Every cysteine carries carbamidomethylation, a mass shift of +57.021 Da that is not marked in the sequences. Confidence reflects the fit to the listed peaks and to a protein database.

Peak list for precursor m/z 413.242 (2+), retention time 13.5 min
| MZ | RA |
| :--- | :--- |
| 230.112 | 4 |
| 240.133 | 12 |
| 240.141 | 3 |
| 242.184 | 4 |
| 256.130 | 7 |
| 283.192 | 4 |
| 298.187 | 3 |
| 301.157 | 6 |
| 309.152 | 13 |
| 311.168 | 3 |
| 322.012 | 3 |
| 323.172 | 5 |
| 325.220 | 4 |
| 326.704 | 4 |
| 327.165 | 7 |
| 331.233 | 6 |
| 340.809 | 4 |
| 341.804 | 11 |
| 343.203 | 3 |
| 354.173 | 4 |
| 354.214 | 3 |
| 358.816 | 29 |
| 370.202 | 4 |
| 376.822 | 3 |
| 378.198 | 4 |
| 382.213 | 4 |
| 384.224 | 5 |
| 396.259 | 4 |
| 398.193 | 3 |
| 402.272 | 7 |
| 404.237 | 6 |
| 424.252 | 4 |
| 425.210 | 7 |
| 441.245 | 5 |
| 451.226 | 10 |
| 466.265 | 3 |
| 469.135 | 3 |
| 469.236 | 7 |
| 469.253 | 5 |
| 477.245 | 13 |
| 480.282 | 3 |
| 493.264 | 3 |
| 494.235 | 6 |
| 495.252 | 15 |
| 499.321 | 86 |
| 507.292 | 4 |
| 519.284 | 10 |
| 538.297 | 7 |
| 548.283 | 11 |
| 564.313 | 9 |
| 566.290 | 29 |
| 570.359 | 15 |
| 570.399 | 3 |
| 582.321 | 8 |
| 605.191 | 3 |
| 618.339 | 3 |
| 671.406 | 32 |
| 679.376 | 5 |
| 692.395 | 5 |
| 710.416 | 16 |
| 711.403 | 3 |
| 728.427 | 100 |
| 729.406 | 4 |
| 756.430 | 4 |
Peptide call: SAAPPAALK, 0.95
Elemental formula: C37H64N10O11
Cleavages seen: 6 of 8
From protein: E3 ubiquitin-protein ligase (DTX4, F1MFB5)
Location: 215-223
Protein's organism: Bos taurus
Precursor neutral mass: 824.469 Da
Order taken from the database: S1-A3
Peak identities: 230.112 is b3, 240.133 is AAP internal, 242.184 is y2-H2O, 309.152 is b4-H2O, 327.165 is b4, 331.233 is y3, 402.272 is y4, 404.237 is prec-H2O++, 477.245 is b6-H2O, 495.252 is b6, 499.321 is y5, 538.297 is a7, 548.283 is b7-H2O, 566.290 is b7, 679.376 is b8

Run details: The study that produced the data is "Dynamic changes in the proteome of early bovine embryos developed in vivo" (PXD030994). organism=Bos taurus. Embryo pools lysed, reduced, alkylated and Trypsin/LysC digested with PreOmics iST kit; one embryo-equivalent (~300 ng) on Aurora C18 nanoLC column, 120 min gradient, timsTOF Pro DDA-PASEF; spectral counting quantification. The proteins underwent trypsin digestion. Note that the instrument was timsTOF Pro.